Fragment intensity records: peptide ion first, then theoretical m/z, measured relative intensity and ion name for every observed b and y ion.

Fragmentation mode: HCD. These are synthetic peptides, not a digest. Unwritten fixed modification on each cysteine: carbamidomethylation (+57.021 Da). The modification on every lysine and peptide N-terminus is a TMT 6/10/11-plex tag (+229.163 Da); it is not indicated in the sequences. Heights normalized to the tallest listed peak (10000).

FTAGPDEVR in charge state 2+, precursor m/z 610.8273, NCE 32
175.119; 4500 <y1>
274.187; 10000 <y2>
377.239; 3000 <b1>
403.230; 6099 <y3>
478.286; 2200 <b2>
518.257; 100 <y4>
549.323; 2900 <b3>
606.345; 3999 <b4>
615.310; 600 <y5>
672.331; 1400 <y6>
703.398; 100 <b5>
743.368; 1600 <y7>
818.425; 7202 <b6>
844.416; 3301 <y8>
947.467; 7300 <b7>
1046.536; 1500 <b8>

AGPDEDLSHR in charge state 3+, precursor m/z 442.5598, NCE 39
156.593; 500 <y2^2>
175.119; 3401 <y1>
200.109; 600 <y3^2>
256.651; 500 <y4^2>
301.207; 1700 <b1>
312.178; 1500 <y2>
314.164; 200 <y5^2>
358.229; 10000 <b2>
399.210; 6201 <y3>
455.282; 100 <b3>
512.294; 2800 <y4>
570.308; 6001 <b4>
627.321; 1700 <y5>
699.351; 900 <b5>
756.363; 400 <y6>
814.378; 2000 <b6>
871.390; 300 <y7>

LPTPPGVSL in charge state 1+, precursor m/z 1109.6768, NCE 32
343.254; 2900 <b1>
440.307; 400 <b2>
472.277; 800 <y5>
541.355; 3101 <b3>
569.329; 10000 <y6>
670.377; 100 <y7>
767.430; 1000 <y8>
792.482; 300 <b6>
891.550; 600 <b7>
978.582; 200 <b8>

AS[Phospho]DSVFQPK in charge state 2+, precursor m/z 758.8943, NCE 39
301.207; 1700 <b1>
376.276; 1899 <y1>
468.206; 200 <b2>
473.328; 10000 <y2>
583.233; 500 <b3>
601.387; 500 <y3>
670.265; 100 <b4>
748.456; 700 <y4>
847.524; 200 <y5>
934.556; 600 <y6>
1044.460; 100 <b7>
1049.583; 100 <y7>

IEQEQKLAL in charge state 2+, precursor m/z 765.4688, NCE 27
343.254; 2200 <b1>
472.297; 2100 <b2>
600.355; 600 <b3>
607.861; 3201 <b6^2>
664.403; 6401 <b7^2>
673.481; 800 <y4>
699.922; 10000 <b8^2>
729.398; 1300 <b4>
801.540; 1200 <y5>
857.457; 600 <b5>
930.582; 500 <y6>
1058.641; 1100 <y7>
1187.683; 1500 <y8>

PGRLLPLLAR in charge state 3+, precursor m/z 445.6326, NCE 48
175.119; 10000 <y1>
246.156; 1500 <y2>
270.676; 6201 <b3^2>
285.192; 300 <y5^2>
327.223; 1600 <b1>
341.734; 100 <y6^2>
359.240; 1899 <y3>
383.760; 3101 <b5^2>
384.244; 2800 <b2>
432.287; 2700 <b6^2>
472.324; 2100 <y4>
488.829; 900 <b7^2>
540.346; 400 <b3>
545.371; 200 <b8^2>
569.377; 5601 <y5>
653.430; 200 <b4>
682.461; 1100 <y6>
766.514; 300 <b5>
795.545; 800 <y7>